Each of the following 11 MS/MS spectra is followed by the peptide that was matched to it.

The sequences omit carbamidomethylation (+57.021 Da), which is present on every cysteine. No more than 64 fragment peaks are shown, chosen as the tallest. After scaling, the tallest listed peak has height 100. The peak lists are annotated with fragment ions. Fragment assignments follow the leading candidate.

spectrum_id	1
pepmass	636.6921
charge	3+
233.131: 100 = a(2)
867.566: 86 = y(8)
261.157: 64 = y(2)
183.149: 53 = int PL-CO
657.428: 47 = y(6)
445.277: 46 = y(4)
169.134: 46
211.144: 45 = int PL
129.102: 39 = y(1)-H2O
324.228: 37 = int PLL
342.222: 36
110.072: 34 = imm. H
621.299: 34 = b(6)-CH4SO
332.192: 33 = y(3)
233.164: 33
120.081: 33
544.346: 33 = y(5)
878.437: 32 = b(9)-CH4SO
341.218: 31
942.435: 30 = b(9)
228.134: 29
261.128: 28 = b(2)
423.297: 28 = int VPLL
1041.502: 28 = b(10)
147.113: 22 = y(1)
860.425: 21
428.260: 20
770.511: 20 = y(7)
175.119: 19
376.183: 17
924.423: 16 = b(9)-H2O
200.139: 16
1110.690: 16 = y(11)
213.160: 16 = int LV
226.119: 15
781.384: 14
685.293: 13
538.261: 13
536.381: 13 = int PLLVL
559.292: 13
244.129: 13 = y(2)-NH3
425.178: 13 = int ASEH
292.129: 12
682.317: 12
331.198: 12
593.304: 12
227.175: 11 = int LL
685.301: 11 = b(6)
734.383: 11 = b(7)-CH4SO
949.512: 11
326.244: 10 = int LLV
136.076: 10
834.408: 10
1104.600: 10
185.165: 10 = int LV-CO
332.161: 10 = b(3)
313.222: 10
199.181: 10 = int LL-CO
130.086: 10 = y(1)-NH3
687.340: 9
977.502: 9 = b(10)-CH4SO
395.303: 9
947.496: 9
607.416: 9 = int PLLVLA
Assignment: M[+15.9949]IASEHLSGVPLLVLANK
Certainty: 0.99
Next best: n/a
Matched intensity: 67% | Source protein: ADP-ribosylation factor-related protein 1 (LOC118267057, A0A2H1WD19) | Taxon: Spodoptera frugiperda

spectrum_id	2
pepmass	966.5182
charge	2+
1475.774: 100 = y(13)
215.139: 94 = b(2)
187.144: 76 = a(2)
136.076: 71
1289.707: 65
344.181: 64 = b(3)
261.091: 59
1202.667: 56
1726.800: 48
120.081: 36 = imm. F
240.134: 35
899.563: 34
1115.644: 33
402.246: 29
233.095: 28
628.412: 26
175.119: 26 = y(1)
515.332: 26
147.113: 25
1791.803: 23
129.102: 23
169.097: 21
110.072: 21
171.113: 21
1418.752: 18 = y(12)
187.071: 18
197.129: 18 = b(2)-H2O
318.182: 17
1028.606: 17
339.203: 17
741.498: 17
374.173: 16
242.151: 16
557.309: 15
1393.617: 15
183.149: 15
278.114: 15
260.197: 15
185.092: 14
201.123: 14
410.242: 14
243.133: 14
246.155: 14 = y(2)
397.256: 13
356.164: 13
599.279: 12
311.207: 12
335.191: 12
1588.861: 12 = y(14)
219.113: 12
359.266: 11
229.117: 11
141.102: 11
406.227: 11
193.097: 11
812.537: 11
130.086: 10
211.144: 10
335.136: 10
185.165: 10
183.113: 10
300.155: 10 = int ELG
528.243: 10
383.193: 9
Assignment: TIELGRGERADFILDAR
Certainty: 0.90
Next best: n/a
Matched intensity: 30% | Source protein: Laccase-2-like (LOC113491722, A0A7E5V8Q6) | Taxon: Trichoplusia ni

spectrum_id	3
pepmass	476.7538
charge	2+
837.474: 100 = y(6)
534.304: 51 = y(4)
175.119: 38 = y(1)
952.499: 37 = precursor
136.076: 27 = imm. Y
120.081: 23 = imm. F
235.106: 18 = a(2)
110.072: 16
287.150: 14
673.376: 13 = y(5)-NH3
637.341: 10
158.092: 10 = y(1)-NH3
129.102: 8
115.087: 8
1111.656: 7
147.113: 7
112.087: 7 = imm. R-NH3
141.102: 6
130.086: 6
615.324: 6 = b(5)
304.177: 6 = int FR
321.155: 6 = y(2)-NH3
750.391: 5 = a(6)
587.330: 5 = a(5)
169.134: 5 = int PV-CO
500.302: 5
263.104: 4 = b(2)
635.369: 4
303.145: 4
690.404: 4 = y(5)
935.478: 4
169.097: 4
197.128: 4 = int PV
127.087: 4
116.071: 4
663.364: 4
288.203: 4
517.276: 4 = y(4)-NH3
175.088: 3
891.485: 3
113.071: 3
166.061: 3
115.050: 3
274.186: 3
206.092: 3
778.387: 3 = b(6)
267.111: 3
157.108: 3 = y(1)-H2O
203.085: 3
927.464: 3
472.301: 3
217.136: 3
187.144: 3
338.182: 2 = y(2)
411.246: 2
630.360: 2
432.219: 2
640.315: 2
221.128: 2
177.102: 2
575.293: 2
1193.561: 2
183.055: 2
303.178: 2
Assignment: DFRPVYR
Certainty: 0.98
Next best: n/a
Matched intensity: 68%

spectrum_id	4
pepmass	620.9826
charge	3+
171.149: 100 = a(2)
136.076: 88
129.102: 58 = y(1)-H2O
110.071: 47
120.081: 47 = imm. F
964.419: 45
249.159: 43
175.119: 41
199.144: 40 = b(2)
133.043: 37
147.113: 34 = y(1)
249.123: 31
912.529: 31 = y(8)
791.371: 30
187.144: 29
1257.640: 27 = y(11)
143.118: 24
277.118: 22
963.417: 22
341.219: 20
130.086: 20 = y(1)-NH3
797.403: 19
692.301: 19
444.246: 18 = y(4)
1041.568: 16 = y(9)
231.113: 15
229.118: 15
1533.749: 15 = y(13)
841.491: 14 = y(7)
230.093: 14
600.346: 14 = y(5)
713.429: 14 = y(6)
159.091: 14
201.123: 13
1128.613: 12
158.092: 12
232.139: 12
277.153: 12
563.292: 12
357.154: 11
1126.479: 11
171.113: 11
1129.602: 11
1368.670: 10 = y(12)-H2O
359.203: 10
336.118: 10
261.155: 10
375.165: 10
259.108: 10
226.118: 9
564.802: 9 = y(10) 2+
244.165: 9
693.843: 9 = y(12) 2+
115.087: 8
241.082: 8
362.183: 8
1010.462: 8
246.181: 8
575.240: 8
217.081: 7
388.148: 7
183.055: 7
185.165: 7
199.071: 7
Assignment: VVEFEESEAQLRPAEK
Certainty: 0.99
Next best: n/a
Matched intensity: 36% | Source protein: SFRICE_005808 (LOC118268758, A0A2H1VWJ8) | Taxon: Spodoptera frugiperda

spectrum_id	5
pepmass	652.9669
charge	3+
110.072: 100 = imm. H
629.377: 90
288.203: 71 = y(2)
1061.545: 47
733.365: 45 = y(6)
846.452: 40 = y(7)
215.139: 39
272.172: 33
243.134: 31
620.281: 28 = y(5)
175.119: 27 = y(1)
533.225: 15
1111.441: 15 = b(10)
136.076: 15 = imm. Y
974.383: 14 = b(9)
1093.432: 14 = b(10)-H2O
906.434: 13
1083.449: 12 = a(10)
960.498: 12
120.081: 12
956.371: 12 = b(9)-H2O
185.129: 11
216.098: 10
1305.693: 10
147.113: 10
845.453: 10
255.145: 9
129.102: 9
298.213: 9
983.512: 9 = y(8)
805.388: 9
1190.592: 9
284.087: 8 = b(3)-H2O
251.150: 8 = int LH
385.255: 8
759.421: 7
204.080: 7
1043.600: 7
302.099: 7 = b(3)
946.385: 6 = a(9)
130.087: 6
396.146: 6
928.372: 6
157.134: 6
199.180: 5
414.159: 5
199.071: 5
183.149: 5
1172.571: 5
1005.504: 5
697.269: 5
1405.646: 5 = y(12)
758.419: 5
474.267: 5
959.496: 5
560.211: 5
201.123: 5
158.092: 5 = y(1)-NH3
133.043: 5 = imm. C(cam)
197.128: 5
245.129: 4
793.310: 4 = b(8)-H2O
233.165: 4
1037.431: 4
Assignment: EGDLHSDGYHLLGCDLR
Certainty: 0.99
Next best: n/a
Matched intensity: 46% | Source protein: Leucine carboxyl methyltransferase 1 (LOC118278292, A0A2H1WG20) | Taxon: Spodoptera frugiperda

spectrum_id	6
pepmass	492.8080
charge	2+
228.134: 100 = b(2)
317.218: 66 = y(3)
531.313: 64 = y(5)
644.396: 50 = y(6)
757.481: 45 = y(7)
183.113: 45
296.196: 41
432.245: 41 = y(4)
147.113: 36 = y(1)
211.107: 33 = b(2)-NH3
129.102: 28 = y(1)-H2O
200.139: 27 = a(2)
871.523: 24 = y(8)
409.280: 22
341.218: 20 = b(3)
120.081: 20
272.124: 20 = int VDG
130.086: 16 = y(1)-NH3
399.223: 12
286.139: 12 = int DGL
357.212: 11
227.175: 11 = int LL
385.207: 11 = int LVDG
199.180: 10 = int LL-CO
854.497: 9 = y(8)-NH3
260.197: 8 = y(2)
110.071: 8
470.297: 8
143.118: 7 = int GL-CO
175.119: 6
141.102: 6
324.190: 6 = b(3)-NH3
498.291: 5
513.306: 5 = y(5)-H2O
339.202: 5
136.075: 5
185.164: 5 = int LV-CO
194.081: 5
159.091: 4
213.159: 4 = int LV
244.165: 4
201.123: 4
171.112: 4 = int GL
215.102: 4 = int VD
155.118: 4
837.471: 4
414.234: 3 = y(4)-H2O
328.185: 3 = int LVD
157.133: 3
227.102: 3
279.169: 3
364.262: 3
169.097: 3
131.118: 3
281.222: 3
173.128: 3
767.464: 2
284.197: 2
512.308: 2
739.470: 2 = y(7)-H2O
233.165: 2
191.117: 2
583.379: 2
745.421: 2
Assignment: LNLLVDGLK
Certainty: 0.99
Next best: n/a
Matched intensity: 72% | Source protein: RWD domain-containing protein 2B (LOC118263241, A0A9R0EG77) | Taxon: Spodoptera frugiperda

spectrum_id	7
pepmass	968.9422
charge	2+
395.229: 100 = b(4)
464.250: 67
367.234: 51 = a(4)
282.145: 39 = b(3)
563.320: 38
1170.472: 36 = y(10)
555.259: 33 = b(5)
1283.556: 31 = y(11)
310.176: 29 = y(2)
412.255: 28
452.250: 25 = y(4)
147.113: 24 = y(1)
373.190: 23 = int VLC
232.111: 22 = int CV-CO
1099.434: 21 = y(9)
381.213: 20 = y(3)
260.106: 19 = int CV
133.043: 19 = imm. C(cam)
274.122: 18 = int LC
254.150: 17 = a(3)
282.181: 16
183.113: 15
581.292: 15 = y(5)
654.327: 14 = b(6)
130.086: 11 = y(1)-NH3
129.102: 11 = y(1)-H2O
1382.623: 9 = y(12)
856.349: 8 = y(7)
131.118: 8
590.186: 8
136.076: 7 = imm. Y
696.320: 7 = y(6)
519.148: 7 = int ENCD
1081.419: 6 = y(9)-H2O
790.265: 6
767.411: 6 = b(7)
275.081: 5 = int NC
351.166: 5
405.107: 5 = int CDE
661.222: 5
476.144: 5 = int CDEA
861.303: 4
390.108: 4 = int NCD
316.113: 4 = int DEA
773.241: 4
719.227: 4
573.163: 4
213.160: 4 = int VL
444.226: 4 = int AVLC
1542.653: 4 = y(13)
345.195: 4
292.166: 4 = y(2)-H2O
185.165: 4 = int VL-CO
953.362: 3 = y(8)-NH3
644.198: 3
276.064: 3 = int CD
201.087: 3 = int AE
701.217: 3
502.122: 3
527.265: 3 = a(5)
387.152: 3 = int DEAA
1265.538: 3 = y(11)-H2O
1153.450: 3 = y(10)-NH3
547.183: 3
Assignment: [-17.0265]-QAVLCVLAENCDEAAYK
Certainty: 0.99
Next best: n/a
Matched intensity: 75%

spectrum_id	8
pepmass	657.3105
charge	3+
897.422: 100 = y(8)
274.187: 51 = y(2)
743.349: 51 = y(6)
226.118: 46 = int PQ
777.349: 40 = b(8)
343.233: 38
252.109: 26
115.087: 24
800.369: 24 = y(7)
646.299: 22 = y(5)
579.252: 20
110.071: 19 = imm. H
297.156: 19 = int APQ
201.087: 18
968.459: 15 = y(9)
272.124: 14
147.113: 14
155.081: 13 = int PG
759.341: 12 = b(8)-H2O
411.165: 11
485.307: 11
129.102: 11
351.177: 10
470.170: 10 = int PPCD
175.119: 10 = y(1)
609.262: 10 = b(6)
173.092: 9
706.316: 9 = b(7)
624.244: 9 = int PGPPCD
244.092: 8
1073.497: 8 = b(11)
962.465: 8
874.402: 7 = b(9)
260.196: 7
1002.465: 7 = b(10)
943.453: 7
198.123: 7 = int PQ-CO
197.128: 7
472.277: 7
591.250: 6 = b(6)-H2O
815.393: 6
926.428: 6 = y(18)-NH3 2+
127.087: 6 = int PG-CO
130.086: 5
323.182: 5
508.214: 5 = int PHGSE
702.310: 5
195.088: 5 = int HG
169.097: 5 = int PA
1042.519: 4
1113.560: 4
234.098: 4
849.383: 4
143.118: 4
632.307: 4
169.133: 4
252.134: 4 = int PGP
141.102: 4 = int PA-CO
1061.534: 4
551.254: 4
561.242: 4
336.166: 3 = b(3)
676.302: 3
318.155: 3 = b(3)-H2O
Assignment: TPHGSEPAPQAPGPPCDVR
Certainty: 0.99
Next best: n/a
Matched intensity: 63%

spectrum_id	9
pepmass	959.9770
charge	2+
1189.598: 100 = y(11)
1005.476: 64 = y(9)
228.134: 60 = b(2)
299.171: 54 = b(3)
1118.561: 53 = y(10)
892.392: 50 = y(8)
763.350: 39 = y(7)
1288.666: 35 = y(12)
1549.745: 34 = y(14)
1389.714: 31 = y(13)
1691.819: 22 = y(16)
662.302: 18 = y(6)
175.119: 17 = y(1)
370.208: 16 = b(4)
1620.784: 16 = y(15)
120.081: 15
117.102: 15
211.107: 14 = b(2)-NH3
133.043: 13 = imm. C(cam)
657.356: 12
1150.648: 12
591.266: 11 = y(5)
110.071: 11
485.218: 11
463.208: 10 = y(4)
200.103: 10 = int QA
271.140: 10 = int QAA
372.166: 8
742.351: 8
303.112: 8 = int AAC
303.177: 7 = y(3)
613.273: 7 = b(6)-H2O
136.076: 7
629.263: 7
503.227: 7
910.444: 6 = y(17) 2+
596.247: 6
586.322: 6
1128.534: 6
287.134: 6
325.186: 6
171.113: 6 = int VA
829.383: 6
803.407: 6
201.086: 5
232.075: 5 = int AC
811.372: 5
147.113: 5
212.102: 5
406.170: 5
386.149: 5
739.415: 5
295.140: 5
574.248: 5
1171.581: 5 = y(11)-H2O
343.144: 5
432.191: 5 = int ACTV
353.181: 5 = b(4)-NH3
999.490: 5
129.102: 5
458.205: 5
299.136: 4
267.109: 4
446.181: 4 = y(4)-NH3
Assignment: VQAACTVALLETAQCGAR
Certainty: 0.99
Next best: n/a
Matched intensity: 76%

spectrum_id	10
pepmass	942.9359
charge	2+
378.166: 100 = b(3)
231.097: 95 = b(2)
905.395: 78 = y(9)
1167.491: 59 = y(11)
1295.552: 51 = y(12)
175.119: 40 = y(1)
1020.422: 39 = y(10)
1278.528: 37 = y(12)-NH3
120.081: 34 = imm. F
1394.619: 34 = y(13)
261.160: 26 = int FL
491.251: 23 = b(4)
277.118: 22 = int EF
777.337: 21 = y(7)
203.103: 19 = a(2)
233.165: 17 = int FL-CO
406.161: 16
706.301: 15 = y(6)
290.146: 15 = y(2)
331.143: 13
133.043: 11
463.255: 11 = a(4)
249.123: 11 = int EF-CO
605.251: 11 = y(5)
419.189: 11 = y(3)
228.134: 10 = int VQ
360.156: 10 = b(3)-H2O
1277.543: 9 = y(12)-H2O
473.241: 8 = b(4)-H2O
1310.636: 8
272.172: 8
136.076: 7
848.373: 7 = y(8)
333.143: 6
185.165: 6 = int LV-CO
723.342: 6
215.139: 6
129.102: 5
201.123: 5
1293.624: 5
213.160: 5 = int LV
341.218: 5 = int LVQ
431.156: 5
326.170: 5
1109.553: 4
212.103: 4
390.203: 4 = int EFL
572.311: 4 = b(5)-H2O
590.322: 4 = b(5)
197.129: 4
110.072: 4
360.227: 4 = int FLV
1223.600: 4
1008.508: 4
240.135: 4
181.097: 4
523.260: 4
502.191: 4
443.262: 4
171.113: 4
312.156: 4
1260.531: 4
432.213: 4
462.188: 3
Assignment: TEFLVQFDGAATGEEDR
Certainty: 0.99
Next best: n/a
Matched intensity: 83%

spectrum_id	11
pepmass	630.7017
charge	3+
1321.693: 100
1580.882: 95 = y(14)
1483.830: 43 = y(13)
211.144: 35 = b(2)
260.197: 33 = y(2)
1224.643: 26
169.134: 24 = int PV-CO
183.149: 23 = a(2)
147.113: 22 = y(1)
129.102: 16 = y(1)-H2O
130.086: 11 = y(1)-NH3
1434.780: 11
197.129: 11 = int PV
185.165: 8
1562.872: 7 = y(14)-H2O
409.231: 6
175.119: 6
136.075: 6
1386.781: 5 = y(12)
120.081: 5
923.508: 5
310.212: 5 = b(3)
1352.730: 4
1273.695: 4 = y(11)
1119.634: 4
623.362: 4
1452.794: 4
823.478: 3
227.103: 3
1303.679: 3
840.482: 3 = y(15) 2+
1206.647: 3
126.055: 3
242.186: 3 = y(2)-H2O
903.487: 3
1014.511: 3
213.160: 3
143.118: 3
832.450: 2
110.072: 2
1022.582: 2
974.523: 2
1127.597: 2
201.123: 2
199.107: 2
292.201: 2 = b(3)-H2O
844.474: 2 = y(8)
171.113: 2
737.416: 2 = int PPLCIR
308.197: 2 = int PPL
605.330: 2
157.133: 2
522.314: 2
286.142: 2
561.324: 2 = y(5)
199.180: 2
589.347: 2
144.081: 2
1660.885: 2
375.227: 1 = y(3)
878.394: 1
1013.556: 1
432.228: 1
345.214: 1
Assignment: LPVPPLCIRPSVVSDIK
Certainty: 0.99
Next best: n/a
Matched intensity: 58%

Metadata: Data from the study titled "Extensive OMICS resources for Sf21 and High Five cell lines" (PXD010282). Species in the dataset: Spodoptera frugiperda and Trichoplusia ni. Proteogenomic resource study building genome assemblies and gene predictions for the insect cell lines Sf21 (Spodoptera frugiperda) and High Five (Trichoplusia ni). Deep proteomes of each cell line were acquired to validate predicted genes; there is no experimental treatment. The sample was digested using trypsin. Fragment m/z values are singly charged equivalents where a charge could be assigned, and as recorded otherwise.